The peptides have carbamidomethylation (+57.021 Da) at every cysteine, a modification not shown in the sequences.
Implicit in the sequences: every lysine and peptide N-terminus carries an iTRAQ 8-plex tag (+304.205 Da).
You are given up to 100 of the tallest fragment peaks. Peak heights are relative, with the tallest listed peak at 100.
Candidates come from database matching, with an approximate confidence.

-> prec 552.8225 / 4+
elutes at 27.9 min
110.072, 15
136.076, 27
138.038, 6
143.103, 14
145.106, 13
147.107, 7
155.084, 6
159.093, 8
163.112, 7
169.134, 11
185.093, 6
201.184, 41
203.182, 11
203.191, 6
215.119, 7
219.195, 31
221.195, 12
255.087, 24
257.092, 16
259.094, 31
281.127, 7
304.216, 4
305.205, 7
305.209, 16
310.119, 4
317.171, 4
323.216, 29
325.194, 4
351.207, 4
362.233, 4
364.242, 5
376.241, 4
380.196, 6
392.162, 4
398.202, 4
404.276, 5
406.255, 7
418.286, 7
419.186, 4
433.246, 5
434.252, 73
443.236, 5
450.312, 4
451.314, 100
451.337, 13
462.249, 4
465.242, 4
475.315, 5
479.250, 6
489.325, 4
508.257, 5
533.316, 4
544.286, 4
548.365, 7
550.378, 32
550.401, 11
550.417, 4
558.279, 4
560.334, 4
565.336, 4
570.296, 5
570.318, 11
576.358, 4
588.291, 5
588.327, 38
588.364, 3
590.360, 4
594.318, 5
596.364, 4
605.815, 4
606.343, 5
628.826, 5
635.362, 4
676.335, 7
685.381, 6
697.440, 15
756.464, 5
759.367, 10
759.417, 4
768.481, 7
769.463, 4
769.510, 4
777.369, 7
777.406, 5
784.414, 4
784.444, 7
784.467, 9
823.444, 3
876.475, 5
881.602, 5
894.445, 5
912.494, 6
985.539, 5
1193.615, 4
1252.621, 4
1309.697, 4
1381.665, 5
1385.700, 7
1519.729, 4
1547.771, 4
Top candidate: EPGPVQGGTTVIAFVK (99%)
Modifications: only the fixed ones
Molecular formula: C87[13C]14H166N24[15N]2O28
Calculated monoisotopic mass: 2207.2775 Da
Share of listed intensity explained: 34%
Precursor neutral mass: 2207.261 Da
Annotated peaks: y1 (451.31), y2 (550.38), y3 (697.44), y4 (768.48), b1 (434.25), b3 (588.33), b4 (685.38), b5 (784.44), b6 (912.49), y4-NH3(2+) (376.24), b3-H2O (570.32), b11-H2O (1309.70), a1 (406.26), a3 (560.33), whole tag (305.21)

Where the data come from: The sample derives from Arachis hypogaea. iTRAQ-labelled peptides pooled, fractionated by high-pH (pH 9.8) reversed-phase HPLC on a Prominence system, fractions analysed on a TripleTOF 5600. The sample: run type: fraction series; material: shell; extract: high-pH reversed-phase peptide fraction; itraq channels: mixed treatment conditions. Protease: trypsin. Note that the instrument was TripleTOF 5600.